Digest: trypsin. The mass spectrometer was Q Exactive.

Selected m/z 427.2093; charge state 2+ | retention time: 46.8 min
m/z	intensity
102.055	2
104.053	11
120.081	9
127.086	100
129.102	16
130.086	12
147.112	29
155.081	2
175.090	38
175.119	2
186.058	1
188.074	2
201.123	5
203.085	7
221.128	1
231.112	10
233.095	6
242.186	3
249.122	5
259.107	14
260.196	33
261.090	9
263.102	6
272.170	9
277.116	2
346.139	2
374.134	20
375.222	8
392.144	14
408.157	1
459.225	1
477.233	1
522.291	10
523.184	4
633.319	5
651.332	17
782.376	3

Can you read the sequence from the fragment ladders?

Precursor m/z = 427.2093, charge = 2+, neutral mass = 852.404 Da.

Stepping through the y ions from the C-terminus, beginning from water plus a proton (19.018):
y1 147.112: +128.094 = K
y2 260.196: +113.084 = L/I
y3 375.222: +115.026 = D
y4 522.291: +147.069 = F
y5 651.332: +129.041 = E
y6 782.376: +131.044 = M
Taking the last y ion from MH+ leaves 71.04 = A

Record: peptide AMEFDIK, matched; mass 852.405 Da, calculated. These steps cannot tell L from I.

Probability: 99%
Fragment annotation: 102.055 [imm E]; 104.053 [imm M]; 120.081 [imm F]; 129.102 [y1-H2O]; 130.086 [y1-NH3]; 147.112 [y1]; 175.090 [a2]; 203.085 [b2]; 233.095 [internal ME-CO]; 242.186 [y2-H2O]; 249.122 [internal EF-CO]; 259.107 [internal EF-H2O]; 260.196 [y2]; 261.090 [internal ME]; 263.102 [internal FD]; 277.116 [internal EF]; 374.134 [internal EFD-H2O]; 375.222 [y3]; 392.144 [internal EFD]; 408.157 [internal MEF]; 522.291 [y4]; 523.184 [internal MEFD]; 633.319 [y5-H2O]; 651.332 [y5]; 782.376 [y6]